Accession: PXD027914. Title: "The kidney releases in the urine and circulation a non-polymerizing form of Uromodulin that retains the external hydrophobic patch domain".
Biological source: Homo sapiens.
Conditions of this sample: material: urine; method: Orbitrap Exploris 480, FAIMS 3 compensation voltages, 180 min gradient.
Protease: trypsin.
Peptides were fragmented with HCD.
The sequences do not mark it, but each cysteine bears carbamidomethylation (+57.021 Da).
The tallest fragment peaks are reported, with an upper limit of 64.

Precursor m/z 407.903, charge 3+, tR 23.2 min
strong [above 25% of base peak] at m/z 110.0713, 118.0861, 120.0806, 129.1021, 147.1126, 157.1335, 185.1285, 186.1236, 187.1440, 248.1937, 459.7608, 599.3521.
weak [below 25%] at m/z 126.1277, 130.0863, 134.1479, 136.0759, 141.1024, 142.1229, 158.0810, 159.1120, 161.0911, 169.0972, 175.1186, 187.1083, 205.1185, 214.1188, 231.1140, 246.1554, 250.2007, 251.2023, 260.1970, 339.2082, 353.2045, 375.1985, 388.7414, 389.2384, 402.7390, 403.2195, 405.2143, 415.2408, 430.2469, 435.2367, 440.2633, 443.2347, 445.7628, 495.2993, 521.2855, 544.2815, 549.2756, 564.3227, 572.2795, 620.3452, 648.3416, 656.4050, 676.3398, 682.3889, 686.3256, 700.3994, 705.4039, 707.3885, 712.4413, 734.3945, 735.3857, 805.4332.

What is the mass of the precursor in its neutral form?
Multiplying (m/z − 1.00728) by 3 gives a neutral mass of 1220.687 Da.

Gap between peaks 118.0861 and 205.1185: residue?
A gap of 87.0324 fits serine (S), residue mass 87.0320.

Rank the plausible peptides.
LAGKPTHVNVSV
Chance of being right: 99%

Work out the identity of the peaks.
  110.0713 imm. H
  118.0861 y1
  157.1335 a2
  185.1285 b2
  187.1083 y2-H2O
  205.1185 y2
  353.2045 b7 2+
  402.7390 b8 2+
  435.2367 int. PTHV
  459.7608 b9 2+
  549.2756 int. PTHVN
  648.3416 int. PTHVNV
  705.4039 b7

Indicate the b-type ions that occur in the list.
b2, b7, b8 and b9.

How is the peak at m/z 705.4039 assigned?
That peak, m/z 705.4039, is b7: the first 7 residues (LAGKPTH), charge 1+.

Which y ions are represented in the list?
y1 and y2.